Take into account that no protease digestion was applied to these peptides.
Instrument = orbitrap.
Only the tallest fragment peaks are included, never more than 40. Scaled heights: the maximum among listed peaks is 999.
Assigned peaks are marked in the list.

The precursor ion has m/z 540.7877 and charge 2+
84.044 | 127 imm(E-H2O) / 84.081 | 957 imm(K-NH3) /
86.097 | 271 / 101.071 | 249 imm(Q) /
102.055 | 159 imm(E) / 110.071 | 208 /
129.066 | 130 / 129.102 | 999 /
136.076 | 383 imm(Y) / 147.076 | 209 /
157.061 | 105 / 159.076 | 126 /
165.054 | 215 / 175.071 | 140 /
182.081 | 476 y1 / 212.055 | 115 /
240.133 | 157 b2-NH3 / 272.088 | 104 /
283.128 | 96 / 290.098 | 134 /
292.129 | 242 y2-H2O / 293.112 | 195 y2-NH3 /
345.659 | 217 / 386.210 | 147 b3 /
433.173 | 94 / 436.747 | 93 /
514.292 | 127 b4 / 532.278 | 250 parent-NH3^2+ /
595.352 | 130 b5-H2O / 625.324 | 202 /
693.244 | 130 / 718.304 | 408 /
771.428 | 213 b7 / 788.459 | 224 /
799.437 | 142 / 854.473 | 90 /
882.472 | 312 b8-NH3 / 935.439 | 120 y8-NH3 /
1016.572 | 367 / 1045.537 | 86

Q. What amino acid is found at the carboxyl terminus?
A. Tyrosine, i.e. Y.

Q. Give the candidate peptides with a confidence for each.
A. KQEKVSAQY
Est. probability: 0.99